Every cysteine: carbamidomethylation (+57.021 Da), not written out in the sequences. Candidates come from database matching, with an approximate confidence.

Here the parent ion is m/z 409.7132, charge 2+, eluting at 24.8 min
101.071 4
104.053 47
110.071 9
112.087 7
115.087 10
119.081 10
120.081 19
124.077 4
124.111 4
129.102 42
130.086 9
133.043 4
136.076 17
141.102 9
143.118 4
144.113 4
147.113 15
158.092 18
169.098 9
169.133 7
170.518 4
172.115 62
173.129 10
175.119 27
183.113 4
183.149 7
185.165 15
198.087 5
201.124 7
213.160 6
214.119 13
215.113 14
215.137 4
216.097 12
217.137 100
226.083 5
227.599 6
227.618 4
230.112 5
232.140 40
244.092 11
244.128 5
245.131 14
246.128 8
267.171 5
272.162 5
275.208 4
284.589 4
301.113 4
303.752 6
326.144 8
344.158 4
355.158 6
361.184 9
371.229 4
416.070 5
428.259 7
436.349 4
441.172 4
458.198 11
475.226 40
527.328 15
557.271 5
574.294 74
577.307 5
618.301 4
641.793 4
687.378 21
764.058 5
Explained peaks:
- immonium M, 104.053
- immonium R-NH3, 112.087
- y1-NH3, 158.092
- y1, 175.119
- int. LV-CO, 185.165
- int. LV, 213.160
- int. VN, 214.119
- y2-NH3, 215.113
- int. NE-CO, 216.097
- a2, 217.137
- int. NE-H2O, 226.083
- y2, 232.140
- int. NE, 244.092
- b2, 245.131
- int. NEG, 301.113
- y3-NH3, 344.158
- y3, 361.184
- y4-NH3, 458.198
- y4, 475.226
- y5-NH3, 557.271
- y5, 574.294
- y6, 687.378
Suggested sequence: MLVNEGR - 99%
Mods: none
Formula: C33H59N11O11S
Error: +0.3 ppm
Explained intensity: 55%
Bond coverage: 6 of 6
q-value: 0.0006
Source protein: Alpha-mannosidase (LManV, Q9VLI0)
Location: 115-121
Species: Drosophila melanogaster
Measured neutral mass: 817.412 Da
Residues the ladder does not order: none

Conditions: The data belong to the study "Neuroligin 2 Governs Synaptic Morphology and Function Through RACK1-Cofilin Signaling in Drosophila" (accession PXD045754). The biological material was derived from Drosophila melanogaster. Experimental condition: extract: affinity pull-down. Enzyme used for proteolysis: trypsin. MS instrument: Q Exactive | fragmentation: HCD.